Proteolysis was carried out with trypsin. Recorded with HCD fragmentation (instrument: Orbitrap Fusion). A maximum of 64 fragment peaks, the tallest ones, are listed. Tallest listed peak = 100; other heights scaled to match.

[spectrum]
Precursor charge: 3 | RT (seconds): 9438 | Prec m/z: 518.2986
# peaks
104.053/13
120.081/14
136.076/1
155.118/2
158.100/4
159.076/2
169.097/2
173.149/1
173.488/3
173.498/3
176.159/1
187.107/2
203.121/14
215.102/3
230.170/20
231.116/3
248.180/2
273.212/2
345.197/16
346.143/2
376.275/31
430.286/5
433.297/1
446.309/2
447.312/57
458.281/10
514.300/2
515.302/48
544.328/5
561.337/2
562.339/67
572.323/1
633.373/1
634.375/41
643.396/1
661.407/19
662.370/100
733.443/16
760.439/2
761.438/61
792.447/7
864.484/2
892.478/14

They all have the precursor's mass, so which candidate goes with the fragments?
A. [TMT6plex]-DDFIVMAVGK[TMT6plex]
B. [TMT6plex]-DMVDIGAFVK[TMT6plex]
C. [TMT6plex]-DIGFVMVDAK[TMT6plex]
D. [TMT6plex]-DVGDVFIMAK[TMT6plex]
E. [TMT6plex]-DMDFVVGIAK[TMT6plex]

Answer: C

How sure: very high
Ions assigned:
104.053  immonium M
120.081  immonium F
187.107  int(VD-CO)
203.121  int(VM-CO)
215.102  int(VD)
230.170  cleaved tag
231.116  int(VM)
345.197  b1
346.143  int(MVD)
376.275  y1
430.286  a2
447.312  y2
458.281  b2
515.302  b3
544.328  y3-H2O
562.339  y3
634.375  a4
643.396  y4-H2O
661.407  y4
662.370  b4
733.443  a5
761.438  b5
792.447  y5
864.484  a6
892.478  b6